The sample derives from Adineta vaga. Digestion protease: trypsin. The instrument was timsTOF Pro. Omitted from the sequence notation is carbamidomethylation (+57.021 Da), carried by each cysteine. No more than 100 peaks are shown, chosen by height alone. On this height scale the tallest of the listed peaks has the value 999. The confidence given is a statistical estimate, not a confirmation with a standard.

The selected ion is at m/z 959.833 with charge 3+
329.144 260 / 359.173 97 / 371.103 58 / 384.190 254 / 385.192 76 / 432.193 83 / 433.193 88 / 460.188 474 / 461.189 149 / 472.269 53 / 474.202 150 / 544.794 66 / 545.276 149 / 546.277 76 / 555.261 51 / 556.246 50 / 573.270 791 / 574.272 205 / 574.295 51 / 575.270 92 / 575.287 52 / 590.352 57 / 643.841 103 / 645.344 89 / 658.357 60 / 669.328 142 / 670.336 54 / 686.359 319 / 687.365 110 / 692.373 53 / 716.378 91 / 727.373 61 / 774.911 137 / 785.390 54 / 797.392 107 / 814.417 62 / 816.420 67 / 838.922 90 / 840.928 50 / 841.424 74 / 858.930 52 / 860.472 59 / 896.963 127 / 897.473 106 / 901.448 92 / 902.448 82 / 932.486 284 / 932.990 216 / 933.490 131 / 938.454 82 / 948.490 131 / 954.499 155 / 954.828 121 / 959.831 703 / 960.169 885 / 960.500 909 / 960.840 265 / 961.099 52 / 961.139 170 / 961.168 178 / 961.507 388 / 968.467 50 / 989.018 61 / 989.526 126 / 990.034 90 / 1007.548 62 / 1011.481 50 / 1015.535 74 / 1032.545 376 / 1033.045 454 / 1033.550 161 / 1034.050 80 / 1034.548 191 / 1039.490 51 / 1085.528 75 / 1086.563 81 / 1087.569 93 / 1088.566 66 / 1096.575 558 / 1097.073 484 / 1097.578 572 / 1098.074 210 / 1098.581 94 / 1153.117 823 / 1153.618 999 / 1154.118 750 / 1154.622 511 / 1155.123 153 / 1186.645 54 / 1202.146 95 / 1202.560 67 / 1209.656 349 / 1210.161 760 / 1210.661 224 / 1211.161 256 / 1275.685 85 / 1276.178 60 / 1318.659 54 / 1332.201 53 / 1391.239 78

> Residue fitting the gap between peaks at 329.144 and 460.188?
Spacing 131.044 -> methionine (M), residue mass 131.040.

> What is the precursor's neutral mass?
2876.477 Da, the result of (m/z minus 1.00728) times 3.

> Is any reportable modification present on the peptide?
Nope.

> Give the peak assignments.
y(15)^2 (896.963); y(16)^2 (932.486); y(17)^2 (989.018); y(18)^2 (1032.545); y(19)^2 (1096.575); y(20)^2 (1153.117); y(21)^2 (1209.656); y(23)^2 (1332.201); b(3) (329.144); b(4) (460.188); b(5) (573.270); b(6) (686.359); b(7) (814.417); b(8) (901.448); y(19)-H2O^2 (1087.569); b(5)-H2O (555.261); b(5)-NH3 (556.246); b(6)-NH3 (669.328); b(7)-NH3 (797.392); a(4) (432.193); a(5) (545.276); a(6) (658.357); precursor^3 (959.831); internal NMI (359.173); internal DNMI (474.202); b(4) isotope (461.189); a(5) isotope (546.277); b(5) isotope (574.272); b(5) 2nd isotope (575.270); b(6)-NH3 isotope (670.336); b(6) isotope (687.365); b(8) isotope (902.448); y(16)^2 isotope (932.990); y(16)^2 2nd isotope (933.490); precursor^3 isotope (960.169); precursor^3 2nd isotope (960.500); precursor^3 3rd isotope (960.840); y(17)^2 isotope (989.526); y(17)^2 2nd isotope (990.034); y(18)^2 isotope (1033.045); y(18)^2 2nd isotope (1033.550); y(18)^2 3rd isotope (1034.050); y(19)^2 isotope (1097.073); y(19)^2 2nd isotope (1097.578); y(19)^2 3rd isotope (1098.074); y(20)^2 isotope (1153.618); y(20)^2 2nd isotope (1154.118); y(20)^2 3rd isotope (1154.622); y(21)^2 isotope (1210.161); y(21)^2 2nd isotope (1210.661); y(21)^2 3rd isotope (1211.161)

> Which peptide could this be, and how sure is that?
VDNMIIQSIALLDQLDKDINTFAMR (prob. 0.99)

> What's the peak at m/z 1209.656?
The ion y(21)^2 accounts for m/z 1209.656: the last 21 residues (IIQSIALLDQLDKDINTFAMR), charge 2+.

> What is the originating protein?
Nucleolar protein 56 (EDS130_LOCUS5960, A0A813UGU8, Adineta ricciae), residues 166 to 190 (not unique: other genes encoding it, 5).